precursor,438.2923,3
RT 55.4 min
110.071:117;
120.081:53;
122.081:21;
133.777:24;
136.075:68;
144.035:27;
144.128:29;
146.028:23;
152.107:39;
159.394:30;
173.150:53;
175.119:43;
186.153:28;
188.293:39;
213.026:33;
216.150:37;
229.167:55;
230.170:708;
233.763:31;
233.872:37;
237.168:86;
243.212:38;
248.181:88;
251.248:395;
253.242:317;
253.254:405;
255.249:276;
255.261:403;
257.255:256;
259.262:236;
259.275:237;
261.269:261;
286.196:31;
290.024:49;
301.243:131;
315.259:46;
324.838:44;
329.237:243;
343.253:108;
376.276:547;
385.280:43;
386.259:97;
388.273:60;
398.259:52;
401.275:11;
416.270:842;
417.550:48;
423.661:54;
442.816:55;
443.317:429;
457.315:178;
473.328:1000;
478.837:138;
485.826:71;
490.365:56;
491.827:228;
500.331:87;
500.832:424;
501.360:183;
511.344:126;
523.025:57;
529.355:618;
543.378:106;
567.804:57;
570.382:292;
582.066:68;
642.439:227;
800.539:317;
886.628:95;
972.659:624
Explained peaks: intact tag (230.170) | y2^2 (237.168) | a1 (301.243) | b1 (329.237) | y1 (376.276) | a2 (388.273) | b2-18 (398.259) | b2 (416.270) | y2 (473.328) | a3 (501.360) | b3-18 (511.344) | b3 (529.355) | y3 (570.382) | b4 (642.439)
Peptide: (+229.16)-VSILTPPK(+229.16)
Confidence in the match: 99%
Alternative assignments: n/a
PTMs: a TMT 6/10/11-plex tag on the N-terminus and a TMT 6/10/11-plex tag on K8
Explained intensity: 41%
Cleavages seen: 7 of 7
Protein: D-2-hydroxyglutarate dehydrogenase (KIW84_024547, A0A9D5BCG0)
Residues the ladder does not order: none

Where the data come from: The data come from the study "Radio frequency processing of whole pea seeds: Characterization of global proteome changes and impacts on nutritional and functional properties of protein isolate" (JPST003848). Sample origin: Lathyrus oleraceus subsp. oleraceus. The sample: material: seed protein isolate. The proteins underwent trypsin digestion. The measurements were made on Q Exactive.